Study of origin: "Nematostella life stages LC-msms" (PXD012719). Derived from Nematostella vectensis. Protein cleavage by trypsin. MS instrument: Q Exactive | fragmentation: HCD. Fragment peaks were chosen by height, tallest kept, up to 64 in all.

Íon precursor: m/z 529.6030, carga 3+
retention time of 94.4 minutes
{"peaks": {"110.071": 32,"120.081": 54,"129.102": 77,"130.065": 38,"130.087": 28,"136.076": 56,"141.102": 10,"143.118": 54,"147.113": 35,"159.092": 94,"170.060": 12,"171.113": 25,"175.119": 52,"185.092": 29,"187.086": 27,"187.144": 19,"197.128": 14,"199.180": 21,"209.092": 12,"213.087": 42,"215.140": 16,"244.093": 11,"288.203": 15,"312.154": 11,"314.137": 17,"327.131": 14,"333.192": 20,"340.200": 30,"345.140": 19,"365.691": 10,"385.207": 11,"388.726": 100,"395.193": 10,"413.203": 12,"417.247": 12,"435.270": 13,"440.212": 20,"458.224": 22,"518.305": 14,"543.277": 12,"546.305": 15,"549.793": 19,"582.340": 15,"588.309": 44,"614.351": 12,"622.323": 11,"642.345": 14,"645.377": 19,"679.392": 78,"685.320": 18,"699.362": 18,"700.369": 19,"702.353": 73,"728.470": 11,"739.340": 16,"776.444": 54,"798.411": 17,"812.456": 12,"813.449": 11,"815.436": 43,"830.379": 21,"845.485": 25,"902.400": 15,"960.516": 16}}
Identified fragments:
175.119	y_1
417.247	y_3
588.309	y_5
702.353	y_6
815.436	y_7
244.093	b_2
345.140	b_3
458.224	b_4
685.320	y_6-NH3
798.411	y_7-NH3
327.131	b_3-H2O
440.212	b_4-H2O
159.092	imm. W
Peptide matches: {"QDTLWQLNGNLER": 0.99}
Theoretical neutral mass: 1585.7849 Da; Explained intensity: 26%; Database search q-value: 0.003; Organism: Nematostella vectensis; Specificity: one end was not made by the enzyme